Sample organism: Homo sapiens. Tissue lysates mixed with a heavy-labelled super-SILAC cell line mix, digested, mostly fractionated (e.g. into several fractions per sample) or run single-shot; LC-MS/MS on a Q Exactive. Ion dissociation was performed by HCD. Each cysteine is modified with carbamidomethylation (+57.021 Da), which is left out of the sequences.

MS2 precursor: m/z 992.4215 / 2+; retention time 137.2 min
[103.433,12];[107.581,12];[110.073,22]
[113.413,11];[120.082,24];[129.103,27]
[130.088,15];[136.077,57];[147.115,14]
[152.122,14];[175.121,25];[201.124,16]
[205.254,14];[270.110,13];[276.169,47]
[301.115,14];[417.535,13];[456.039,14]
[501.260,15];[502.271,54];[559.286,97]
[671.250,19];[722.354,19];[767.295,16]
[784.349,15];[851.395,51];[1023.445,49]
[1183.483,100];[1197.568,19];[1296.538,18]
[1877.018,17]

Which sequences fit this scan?
DANCNLICGDEYGPETR
Conf.: 0.99
Next best: none close

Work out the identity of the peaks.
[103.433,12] n/a;[107.581,12] n/a;[110.073,22] n/a
[113.413,11] n/a;[120.082,24] n/a;[129.103,27] n/a
[130.088,15] n/a;[136.077,57] imm. Y;[147.115,14] n/a
[152.122,14] n/a;[175.121,25] y1;[201.124,16] n/a
[205.254,14] n/a;[270.110,13] n/a;[276.169,47] y2
[301.115,14] b3;[417.535,13] n/a;[456.039,14] n/a
[501.260,15] n/a;[502.271,54] y4;[559.286,97] y5
[671.250,19] b6-NH3;[722.354,19] y6;[767.295,16] n/a
[784.349,15] b7-NH3;[851.395,51] y7;[1023.445,49] y9
[1183.483,100] y10;[1197.568,19] n/a;[1296.538,18] y11
[1877.018,17] n/a

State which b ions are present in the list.
b3.

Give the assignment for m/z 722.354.
The peak at m/z 722.354 belongs to y6, i.e. the last 6 residues (YGPETR), charge 1+.

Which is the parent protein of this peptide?
ATP-dependent RNA helicase A (DHX9, Q08211), residues 605 to 621.

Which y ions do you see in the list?
y1, y2, y4, y5, y6, y7, y9, y10 and y11.